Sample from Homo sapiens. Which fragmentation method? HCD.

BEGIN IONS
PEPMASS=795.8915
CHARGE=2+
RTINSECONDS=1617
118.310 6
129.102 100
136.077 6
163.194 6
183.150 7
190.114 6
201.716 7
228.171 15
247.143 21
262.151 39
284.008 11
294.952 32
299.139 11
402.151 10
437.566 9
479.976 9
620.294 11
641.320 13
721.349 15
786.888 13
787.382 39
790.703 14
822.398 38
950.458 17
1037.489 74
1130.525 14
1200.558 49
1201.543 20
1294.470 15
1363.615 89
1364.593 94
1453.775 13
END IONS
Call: KVYYSQTTQTESR
ID confidence: very high
Mods: none; Elemental formula: C68H107N19O25; Precursor error: -0.1 ppm; Source protein: ATP-sensitive inward rectifier potassium channel 10 (KCNJ10, P78508); Order not fixed by the main ion series: K1-V2, T8-E11, S12-R13
Peak assignments: {"136.077": "imm(Y)", "228.171": "b2", "262.151": "y2", "721.349": "y6", "786.888": "precursor-H2O++", "787.382": "precursor-NH3++", "822.398": "y7", "950.458": "y8", "1037.489": "y9", "1200.558": "y10", "1363.615": "y11"}